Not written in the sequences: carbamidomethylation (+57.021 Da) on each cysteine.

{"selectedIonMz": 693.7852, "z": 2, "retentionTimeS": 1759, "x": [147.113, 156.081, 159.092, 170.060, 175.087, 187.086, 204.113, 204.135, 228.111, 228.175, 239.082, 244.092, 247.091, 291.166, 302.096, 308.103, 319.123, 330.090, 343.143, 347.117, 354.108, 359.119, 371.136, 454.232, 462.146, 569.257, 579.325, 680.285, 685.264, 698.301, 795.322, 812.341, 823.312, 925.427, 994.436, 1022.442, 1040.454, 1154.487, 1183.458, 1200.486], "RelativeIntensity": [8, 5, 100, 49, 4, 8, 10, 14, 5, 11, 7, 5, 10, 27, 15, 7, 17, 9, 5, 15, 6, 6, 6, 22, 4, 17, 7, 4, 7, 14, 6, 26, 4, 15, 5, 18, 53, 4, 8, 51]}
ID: WCS[Formyl]LNEDYSGK - 90%
PTMs: formylation on S3; Precursor error: +0.0 ppm; Cleavages seen: 10 of 10; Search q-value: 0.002; Protein: Fibronectin type-II domain-containing protein (A0A3Q2I719); Position in protein: 76-86; Protein's organism: Equus caballus; Observed mass: 1385.556 Da; Order taken from the database: none
Peak assignments: 159.092 = W immonium, 1040.454 = y9, 1200.486 = y10, 291.166 = y3, 812.341 = y7, 454.232 = y4, 1022.442 = y9-H2O, 319.123 = a2, 569.257 = y5, 347.117 = b2, 925.427 = y8, 698.301 = y6, 204.135 = y2, 147.113 = y1, 359.119 = internal NED, 795.322 = y7-NH3, 244.092 = internal NE, 680.285 = y6-H2O, 462.146 = b3

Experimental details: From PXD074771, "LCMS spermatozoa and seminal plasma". Sample origin: Equus caballus. Recorded for this sample: material: seminal plasma. The sample was digested using trypsin. Mass spectrometer Q Exactive HF, fragmentation HCD.